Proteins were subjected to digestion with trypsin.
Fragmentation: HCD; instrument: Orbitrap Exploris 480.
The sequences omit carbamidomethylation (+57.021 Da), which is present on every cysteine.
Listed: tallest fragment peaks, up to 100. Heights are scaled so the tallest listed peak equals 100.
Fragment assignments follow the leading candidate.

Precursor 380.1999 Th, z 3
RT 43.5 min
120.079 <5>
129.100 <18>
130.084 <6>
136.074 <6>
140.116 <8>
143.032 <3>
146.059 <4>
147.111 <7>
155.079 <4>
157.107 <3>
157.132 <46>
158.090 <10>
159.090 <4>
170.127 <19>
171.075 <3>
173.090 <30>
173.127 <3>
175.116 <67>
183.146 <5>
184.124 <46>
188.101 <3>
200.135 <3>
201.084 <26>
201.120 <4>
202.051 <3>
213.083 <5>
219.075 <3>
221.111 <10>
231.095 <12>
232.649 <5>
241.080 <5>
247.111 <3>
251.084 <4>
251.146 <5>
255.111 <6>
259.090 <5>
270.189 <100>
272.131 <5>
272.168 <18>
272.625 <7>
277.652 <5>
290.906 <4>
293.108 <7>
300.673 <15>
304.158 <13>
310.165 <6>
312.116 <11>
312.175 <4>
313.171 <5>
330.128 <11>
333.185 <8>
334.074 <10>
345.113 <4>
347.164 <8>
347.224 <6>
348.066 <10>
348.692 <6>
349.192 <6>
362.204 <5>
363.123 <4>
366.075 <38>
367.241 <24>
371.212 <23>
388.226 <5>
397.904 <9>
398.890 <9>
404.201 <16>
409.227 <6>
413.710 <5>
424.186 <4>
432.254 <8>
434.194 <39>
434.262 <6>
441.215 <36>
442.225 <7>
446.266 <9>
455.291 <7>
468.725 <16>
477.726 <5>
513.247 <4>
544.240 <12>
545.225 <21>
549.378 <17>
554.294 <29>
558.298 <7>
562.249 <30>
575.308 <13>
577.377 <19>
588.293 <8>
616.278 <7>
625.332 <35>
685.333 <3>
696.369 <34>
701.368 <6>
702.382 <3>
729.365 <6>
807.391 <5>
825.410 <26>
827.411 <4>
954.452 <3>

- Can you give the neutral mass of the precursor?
  1137.578 Da, obtained as 3 × (m/z − 1.00728).

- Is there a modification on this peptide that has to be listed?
  No modifications to list.

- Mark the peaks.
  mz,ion
175.116,y1 +R
304.158,y2 +E
441.215,y3 +H
221.111,y3(2+)
554.294,y4 +L
277.652,y4(2+)
625.332,y5 +A
313.171,y5(2+)
696.369,y6 +A
348.692,y6(2+)
825.410,y7 +E
954.452,y8 +E
477.726,y8(2+)
513.247,y9(2+) +A
157.107,y1-18
158.090,y1-17
424.186,y3-17
404.201,y7-18(2+)
468.725,y8-18(2+)
157.132,a2
312.116,AEE-18 internal
330.128,AEE internal

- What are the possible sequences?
  * LAEEAALHER (99%)

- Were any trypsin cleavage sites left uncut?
  None present.

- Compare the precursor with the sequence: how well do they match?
  Expected m/z 380.1999; deviation 0.0 ppm.

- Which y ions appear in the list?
  y1, y2, y3, y4, y5, y6, y7, y8 and y9.

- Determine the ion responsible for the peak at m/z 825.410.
  The annotation at m/z 825.410 is y7, which stands for the last 7 residues (EAALHER), charge 1+.